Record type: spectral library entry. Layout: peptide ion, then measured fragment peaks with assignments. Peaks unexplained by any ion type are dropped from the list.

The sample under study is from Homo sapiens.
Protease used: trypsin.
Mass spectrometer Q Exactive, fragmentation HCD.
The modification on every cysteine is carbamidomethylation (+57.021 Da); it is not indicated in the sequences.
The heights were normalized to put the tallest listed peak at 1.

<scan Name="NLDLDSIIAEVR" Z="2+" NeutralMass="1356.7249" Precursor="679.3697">
<mz_array>158.092 175.119 183.112 200.139 201.123 211.107 228.134 229.118 257.160 274.187 298.138 316.150 325.152 326.133 343.160 403.229 431.176 457.237 474.267 587.349 700.433 787.466 885.473 902.491 1015.575 1112.590 1130.602</mz_array>
<intensity_array>0.033 0.166 0.251 1.000 0.134 0.246 0.577 0.108 0.056 0.283 0.044 0.046 0.037 0.078 0.280 0.050 0.034 0.040 0.222 0.344 0.142 0.501 0.036 0.547 0.397 0.037 0.778</intensity_array>
<label>"y1-17" "y1" "int(SI-18)" "a2" "int(SI)" "b2-17" "b2" "int(LD)" "y2-17" "y2" "int(LDS-18)" "int(LDS)" "b3-18" "b3-17" "b3" "y3" "int(DLDS)" "y4-17" "y4" "y5" "y6" "y7" "y8-17" "y8" "y9" "y10-18" "y10"</label>
</scan>
ID confidence: 0.99